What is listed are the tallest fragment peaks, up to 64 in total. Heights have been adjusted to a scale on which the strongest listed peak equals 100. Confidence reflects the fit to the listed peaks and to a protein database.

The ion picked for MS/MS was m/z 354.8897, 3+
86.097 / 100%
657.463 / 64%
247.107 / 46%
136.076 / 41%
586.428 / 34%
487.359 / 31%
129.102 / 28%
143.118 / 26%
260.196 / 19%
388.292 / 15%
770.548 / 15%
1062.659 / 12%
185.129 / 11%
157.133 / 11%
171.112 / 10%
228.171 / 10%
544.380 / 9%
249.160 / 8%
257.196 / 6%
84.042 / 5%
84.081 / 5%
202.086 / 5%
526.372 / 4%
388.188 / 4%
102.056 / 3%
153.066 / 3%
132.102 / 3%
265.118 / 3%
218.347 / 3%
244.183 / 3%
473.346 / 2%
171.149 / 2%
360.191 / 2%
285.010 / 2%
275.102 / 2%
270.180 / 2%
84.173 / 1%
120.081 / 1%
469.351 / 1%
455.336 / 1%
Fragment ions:
- y1, 132.102
- y2, 260.196
- y3, 388.292
- y4, 487.359
- y4++, 244.183
- y5, 586.428
- y6, 657.463
- y7, 770.548
- y4-H2O, 469.351
- b2-H2O, 275.102
- b3-H2O, 388.188
- a1, 102.056
- a2, 265.118
- prec, 1062.659
- internal AV-CO, 143.118
- internal IA-CO, 157.133
- internal AV, 171.112
- internal IA, 185.129
- internal VK, 228.171
- internal KK, 257.196
- internal AVV, 270.180
- internal VVKK, 455.336
- imm. K-NH3, 84.081
- imm. L/I, 86.097
- imm. Y, 136.076
Proposed sequence: EYIAVVKKL
Confidence in the match: firm
Next best: none in contention
Modifications: none | Molecular formula: C51H87N11O13 | Monoisotopic mass: 1061.6485 Da | Precursor error: -1.1 ppm | Intensity explained: 78% | Cleavages seen: 7 of 8 | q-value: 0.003 | Protein: Acyl-CoA-binding domain-containing protein 6 (ACBD6, Q9BR61) | Location: 113-121 | Protein's organism: Homo sapiens | Order taken from the database: E1-Y2

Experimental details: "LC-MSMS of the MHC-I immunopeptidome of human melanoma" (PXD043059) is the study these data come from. This sample is of Homo sapiens origin. Sample details: extract: MHC class I immunoprecipitated peptides. The peptides went into the measurement without being digested by a protease. Instrument of acquisition: orbitrap.